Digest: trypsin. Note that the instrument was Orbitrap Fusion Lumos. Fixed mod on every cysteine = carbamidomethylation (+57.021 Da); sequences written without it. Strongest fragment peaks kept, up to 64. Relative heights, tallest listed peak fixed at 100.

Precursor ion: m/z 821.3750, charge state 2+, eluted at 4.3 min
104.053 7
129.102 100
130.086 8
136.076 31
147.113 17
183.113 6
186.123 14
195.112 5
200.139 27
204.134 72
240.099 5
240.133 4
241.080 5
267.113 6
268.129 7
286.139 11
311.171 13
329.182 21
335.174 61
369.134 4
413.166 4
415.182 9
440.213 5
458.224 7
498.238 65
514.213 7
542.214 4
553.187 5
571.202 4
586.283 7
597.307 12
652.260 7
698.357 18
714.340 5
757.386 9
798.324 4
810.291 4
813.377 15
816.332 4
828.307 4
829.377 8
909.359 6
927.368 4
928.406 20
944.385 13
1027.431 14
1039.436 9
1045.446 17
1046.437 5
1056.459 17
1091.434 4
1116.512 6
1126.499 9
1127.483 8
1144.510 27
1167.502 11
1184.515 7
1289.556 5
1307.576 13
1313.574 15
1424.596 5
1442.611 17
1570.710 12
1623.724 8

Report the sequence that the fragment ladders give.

Given a precursor m/z of 821.3750 and a charge of 2+, the neutral mass equals 1640.735 Da.

y ions read from the C-terminal end; the starting point is water plus a proton (19.018):
y1 147.113: +128.095 = K
y2 204.134: +57.021 = G
y3 335.174: +131.040 = M
y4 498.238: +163.064 = Y
y5 597.307: +99.069 = V
y6 698.357: +101.050 = T
y7 813.377: +115.020 = D
y8 928.406: +115.029 = D
y9 1056.459: +128.053 = Q
y10 1184.515: +128.056 = Q
y11 1313.574: +129.059 = E
y12 1442.611: +129.037 = E
y13 1570.710: +128.099 = K
Last y ion to whole peptide (MH+): 71.03 = A

b series, read from the N-terminus, beginning at a proton (1.007):
b2 200.139: +199.132 = tentatively A + K, order unknown
b3 329.182: +129.043 = E
b4 458.224: +129.042 = E
b5 586.283: +128.059 = Q
b6 714.340: +128.057 = Q
b7 829.377: +115.037 = D
b8 944.385: +115.008 = D
b9 1045.446: +101.061 = T
b10 1144.510: +99.064 = V
b11 1307.576: +163.066 = Y
End of the b ladder to MH+ - H2O: 316.16 = an unresolved gap

So the match is AKEEQQDDTVYMGK, and its mass works out to 1640.735 Da.

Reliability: very high
Fragment matches: y1 (147.113), y2 (204.134), y3 (335.174), y4 (498.238), y5 (597.307), y6 (698.357), y7 (813.377), y8 (928.406), y9 (1056.459), y10 (1184.515), y11 (1313.574), y12 (1442.611), y13 (1570.710), b2 (200.139), b3 (329.182), b4 (458.224), b5 (586.283), b6 (714.340), b7 (829.377), b7^2 (415.182), b8 (944.385), b9 (1045.446), b10 (1144.510), b11 (1307.576), y1-H2O (129.102), y1-NH3 (130.086), y2-H2O (186.123), y9-NH3 (1039.436), y10-NH3 (1167.502), y12-H2O (1424.596), b2-NH3 (183.113), b3-H2O (311.171), b4-H2O (440.213), b8-NH3 (927.368), b9-H2O (1027.431), b9-H2O^2 (514.213), b10-H2O (1126.499), b10-NH3 (1127.483), b11-H2O (1289.556), a10 (1116.512), M immonium (104.053), Y immonium (136.076)